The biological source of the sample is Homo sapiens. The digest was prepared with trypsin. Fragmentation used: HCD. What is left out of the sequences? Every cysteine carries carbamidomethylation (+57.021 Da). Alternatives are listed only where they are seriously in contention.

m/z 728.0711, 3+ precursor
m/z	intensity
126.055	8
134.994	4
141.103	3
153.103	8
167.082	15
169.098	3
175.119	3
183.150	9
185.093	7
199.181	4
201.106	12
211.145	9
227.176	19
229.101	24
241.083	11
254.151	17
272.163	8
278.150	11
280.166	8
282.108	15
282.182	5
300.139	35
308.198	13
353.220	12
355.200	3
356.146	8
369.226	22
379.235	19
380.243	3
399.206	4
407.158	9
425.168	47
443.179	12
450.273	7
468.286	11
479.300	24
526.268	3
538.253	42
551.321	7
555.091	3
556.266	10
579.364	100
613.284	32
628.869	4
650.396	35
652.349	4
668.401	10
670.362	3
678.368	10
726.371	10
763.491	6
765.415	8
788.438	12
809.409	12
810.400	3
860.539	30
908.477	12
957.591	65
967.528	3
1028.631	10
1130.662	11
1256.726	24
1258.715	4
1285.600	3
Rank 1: (+42.01)-TDPSLGLTVPMAPPLAPLPPR (99%)
Theoretical neutral mass: 2181.1868 Da | Precursor mass error: +2.2 ppm | Explained intensity: 79% | Bonds covered: 14 of 20 | Protein: Zinc finger protein 747 (ZNF747, Q9BV97) | Location: 2-22 | Protein's organism: Homo sapiens | Neutral mass: 2181.191 Da | Order not fixed by the main ion series: T1-P3, T8-V9, P10-M11, P17-L18
Annotation: 141.103 is internal-AP-CO, 167.082 is internal-PS-H2O, 169.098 is internal-AP, 175.119 is y1+, 183.150 is internal-PL-CO, 185.093 is internal-PS, 201.106 is internal-PM-CO, 211.145 is internal-PL, 229.101 is internal-PM, 241.083 is b2-H2O+, 254.151 is internal-GLT-H2O, 272.163 is internal-GLT, 282.182 is internal-PLA, 300.139 is internal-PMA, 308.198 is internal-PPL, 355.200 is internal-PSLG, 356.146 is b3+, 369.226 is y3+, 379.235 is internal-APPL, 399.206 is internal-VPMA, 425.168 is b4-H2O+, 443.179 is b4+, 468.286 is internal-PSLGL, 479.300 is y9++, 538.253 is b5-H2O+, 556.266 is b5+, 579.364 is y5+, 613.284 is b6+, 628.869 is y12++, 650.396 is y6+, 726.371 is b7+, 763.491 is y7+, 809.409 is b8-H2O+, 860.539 is y8+, 908.477 is b9-H2O+, 957.591 is y9+, 1028.631 is y10+, 1256.726 is y12+